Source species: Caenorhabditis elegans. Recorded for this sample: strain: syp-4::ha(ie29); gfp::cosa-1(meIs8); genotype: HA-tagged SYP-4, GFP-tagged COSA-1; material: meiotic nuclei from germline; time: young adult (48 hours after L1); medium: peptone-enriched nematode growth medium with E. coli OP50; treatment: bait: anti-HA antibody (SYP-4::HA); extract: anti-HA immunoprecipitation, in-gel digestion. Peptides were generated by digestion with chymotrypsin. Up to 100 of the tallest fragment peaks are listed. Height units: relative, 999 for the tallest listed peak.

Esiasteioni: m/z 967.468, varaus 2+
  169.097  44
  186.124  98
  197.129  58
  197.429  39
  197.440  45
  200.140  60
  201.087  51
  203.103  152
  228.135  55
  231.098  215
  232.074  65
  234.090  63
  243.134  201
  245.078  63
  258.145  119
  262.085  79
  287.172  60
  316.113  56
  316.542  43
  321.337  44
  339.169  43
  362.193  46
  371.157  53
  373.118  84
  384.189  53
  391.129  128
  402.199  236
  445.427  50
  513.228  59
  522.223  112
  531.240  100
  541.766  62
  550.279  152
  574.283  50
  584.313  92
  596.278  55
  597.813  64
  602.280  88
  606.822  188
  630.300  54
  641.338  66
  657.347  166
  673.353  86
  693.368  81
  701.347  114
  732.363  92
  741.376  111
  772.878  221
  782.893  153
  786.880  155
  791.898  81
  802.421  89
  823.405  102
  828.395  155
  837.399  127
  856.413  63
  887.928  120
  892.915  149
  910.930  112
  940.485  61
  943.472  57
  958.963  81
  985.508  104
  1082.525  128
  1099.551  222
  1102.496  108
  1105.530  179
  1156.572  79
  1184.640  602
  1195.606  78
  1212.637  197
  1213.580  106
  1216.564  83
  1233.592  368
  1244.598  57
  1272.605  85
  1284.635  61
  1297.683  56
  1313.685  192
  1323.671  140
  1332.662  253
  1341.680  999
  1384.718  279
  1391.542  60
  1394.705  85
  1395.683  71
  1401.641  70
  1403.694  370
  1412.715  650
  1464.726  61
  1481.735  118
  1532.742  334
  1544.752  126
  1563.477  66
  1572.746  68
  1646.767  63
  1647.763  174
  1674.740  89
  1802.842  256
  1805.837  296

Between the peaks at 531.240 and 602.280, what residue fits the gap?
gap=71.040; residue=alanine (A); residue mass=71.037

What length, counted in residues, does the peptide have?
Residues: 17.

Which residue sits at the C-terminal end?
Residue: leucine or isoleucine (L/I).

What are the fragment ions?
{"362.193": "y3", "522.223": "y4", "1105.530": "y9", "1233.592": "y10", "1332.662": "y11", "1403.694": "y12", "1532.742": "y13", "1647.763": "y14", "1805.837": "y16", "186.124": "b2", "287.172": "b3", "402.199": "b4", "531.240": "b5", "602.280": "b6", "701.347": "b7", "985.508": "b9", "1099.551": "b10", "550.279": "b10++", "1212.637": "b11", "606.822": "b11++", "1341.680": "b12", "1412.715": "b13", "1572.746": "b14", "786.880": "b14++", "837.399": "b15++", "1802.842": "b16", "243.134": "y2-H2O", "1216.564": "y10-NH3", "169.097": "b2-NH3", "384.189": "b4-H2O", "513.228": "b5-H2O", "1082.525": "b10-NH3", "541.766": "b10-NH3++", "1195.606": "b11-NH3", "597.813": "b11-H2O++", "1323.671": "b12-H2O", "1394.705": "b13-H2O", "1395.683": "b13-NH3", "828.395": "b15-H2O++", "892.915": "b16-H2O++", "574.283": "a6", "673.353": "a7", "1184.640": "a11", "1313.685": "a12", "1384.718": "a13", "1544.752": "a14", "958.963": "precursor-NH3++", "200.140": "internal VQ-CO", "201.087": "internal EA", "203.103": "internal TE-CO", "228.135": "internal VQ", "231.098": "internal TE", "232.074": "internal AC(cam)", "234.090": "internal C(cam)T-CO", "245.078": "internal DE", "262.085": "internal C(cam)T", "316.113": "internal DEA", "373.118": "internal C(cam)TE-H2O", "391.129": "internal C(cam)TE"}

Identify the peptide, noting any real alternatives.
KGTDEAVQRNIEAC(cam)TEL (prob. 99%)

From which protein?
T-complex protein 1 subunit theta (cct-8, Q9N358), residues 22 to 38.

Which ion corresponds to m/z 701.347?
You are looking at b7 at m/z 701.347, which corresponds to the first 7 residues (KGTDEAV), charge 1+.